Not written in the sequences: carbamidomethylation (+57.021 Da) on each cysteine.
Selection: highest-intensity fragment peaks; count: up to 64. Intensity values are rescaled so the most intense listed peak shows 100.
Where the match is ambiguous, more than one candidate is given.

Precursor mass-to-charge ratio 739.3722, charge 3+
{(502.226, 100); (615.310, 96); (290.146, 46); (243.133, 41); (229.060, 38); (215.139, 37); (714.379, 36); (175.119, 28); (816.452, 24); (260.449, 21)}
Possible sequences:
  VEGPNALYTVLCGQVLPDDR: 90%
PTMs: only the fixed ones
Formula: C96H154N26O32S
Monoisotopic mass: 2215.0943 Da
Precursor error: +0.2 ppm
Bonds covered: 5 of 19
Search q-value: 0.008
Protein's organism: Caenorhabditis elegans
Identified fragments:
{(502.226, 100) "y4"; (615.310, 96) "y5"; (290.146, 46) "y2"; (243.133, 41) "?"; (229.060, 38) "?"; (215.139, 37) "?"; (714.379, 36) "y6"; (175.119, 28) "y1"; (816.452, 24) "?"; (260.449, 21) "?"}

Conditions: The sample analysed here came from Caenorhabditis elegans. Digestion enzyme: trypsin. Fragmentation: HCD; instrument: Q Exactive HF.